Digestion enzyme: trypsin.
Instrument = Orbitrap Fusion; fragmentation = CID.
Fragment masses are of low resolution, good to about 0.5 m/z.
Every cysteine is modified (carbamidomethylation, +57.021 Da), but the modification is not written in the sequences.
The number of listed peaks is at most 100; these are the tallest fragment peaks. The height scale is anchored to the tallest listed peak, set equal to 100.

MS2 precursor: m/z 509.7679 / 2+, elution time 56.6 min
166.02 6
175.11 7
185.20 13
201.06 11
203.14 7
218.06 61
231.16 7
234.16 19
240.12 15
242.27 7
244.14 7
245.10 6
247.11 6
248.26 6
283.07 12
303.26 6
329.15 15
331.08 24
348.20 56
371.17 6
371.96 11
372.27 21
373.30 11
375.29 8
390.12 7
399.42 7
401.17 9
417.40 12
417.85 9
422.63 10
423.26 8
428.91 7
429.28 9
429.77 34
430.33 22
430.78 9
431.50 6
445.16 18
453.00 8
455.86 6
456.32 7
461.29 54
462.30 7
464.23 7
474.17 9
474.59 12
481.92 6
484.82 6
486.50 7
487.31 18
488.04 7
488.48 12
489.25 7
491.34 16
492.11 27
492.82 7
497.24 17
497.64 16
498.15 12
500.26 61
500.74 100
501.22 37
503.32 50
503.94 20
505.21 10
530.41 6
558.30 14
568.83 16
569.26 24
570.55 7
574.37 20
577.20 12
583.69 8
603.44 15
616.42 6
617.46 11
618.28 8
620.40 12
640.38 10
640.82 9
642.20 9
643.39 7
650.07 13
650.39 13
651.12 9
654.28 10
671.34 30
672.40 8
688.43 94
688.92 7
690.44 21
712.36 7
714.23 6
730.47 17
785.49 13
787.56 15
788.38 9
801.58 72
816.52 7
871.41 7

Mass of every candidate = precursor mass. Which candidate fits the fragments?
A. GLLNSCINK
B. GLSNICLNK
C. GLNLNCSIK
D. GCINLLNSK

Answer D: GCINLLNSK.

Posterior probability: 0.99
Annotated peaks:
218.06  b2
231.16  y4²⁺
234.16  y2
303.26  a3
331.08  b3
348.20  y3
445.16  b4
461.29  y4
462.30  y4 M+1
500.74  prec-H2O²⁺
558.30  b5
574.37  y5
671.34  b6
672.40  b6 M+1
688.43  y6
785.49  b7
801.58  y7